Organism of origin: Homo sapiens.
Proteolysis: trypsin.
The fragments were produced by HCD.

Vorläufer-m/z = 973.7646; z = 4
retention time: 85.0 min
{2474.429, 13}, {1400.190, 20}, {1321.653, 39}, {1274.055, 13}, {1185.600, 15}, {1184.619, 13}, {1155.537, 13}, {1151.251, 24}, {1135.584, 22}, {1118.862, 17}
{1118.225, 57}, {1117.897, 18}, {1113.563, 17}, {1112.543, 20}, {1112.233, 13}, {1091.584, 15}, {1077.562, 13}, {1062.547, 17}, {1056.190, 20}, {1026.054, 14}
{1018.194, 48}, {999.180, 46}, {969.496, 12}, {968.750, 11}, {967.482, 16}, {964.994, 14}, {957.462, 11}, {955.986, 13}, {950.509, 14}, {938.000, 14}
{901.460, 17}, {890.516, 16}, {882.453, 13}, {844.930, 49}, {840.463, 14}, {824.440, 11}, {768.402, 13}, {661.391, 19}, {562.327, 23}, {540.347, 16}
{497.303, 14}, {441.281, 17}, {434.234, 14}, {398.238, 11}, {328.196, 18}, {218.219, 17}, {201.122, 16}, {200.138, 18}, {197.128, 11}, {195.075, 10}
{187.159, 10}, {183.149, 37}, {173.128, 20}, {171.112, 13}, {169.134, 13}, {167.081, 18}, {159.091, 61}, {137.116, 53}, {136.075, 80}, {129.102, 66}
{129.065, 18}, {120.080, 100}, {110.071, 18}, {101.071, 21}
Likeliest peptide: AKQIVWNGPVGVFEWEAFARGTKALMDEVVKATSR at M+1
Estimated probability: 85%
Protein match: Phosphoglycerate kinase 1 (PGK1, P00558) | Taxon: Homo sapiens
Peak labels:
101.07  imm(Q)
120.08  imm(F)
159.09  imm(W)
200.14  b2
328.20  b3
434.23  y4
441.28  b4
540.35  b5
562.33  y5
661.39  y6
840.46  b7
1026.05  y19++
1117.90  y30+++
1118.23  y30+++ isotope
1135.58  y10
1321.65  y23++